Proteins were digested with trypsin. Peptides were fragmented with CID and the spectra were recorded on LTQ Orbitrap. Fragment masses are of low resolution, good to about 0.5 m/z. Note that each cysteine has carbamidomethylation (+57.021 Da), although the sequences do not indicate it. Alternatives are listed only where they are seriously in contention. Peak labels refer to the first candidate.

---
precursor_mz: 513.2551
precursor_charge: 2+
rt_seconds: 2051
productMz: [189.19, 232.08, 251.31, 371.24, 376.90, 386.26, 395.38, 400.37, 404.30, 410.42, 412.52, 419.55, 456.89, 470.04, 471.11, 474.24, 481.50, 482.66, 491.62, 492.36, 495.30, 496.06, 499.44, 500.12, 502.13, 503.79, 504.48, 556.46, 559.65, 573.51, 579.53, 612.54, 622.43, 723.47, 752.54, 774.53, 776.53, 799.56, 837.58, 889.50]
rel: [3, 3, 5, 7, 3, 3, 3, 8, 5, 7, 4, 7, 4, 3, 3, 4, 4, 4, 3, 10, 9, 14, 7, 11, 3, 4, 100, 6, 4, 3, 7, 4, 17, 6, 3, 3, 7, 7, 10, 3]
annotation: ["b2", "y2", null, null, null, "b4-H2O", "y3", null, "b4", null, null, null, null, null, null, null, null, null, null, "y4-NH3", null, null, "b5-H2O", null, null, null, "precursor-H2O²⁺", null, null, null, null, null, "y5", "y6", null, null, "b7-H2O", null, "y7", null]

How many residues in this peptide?
A total of 9 residues.

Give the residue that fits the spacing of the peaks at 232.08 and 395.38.
Gap of 163.30 observed, consistent with residue mass 163.06 for tyrosine (Y).

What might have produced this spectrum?
STNTINYGR
Chance of being right: 99%
Other possibilities: none found

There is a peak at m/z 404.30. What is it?
m/z 404.30 corresponds to b4, i.e. the first 4 residues (STNT), charge 1+.

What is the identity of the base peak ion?
The ion precursor-H2O²⁺ accounts for m/z 504.48: the whole peptide after loss of water.

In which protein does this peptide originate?
aldehyde dehydrogenase (NAD(+)) (GFL91_13360, A0A4R0BQ97, Rhizobium leguminosarum), residues 491 to 499; number of other genes with the same peptide: 1.

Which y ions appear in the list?
y2, y3, y5, y6 and y7.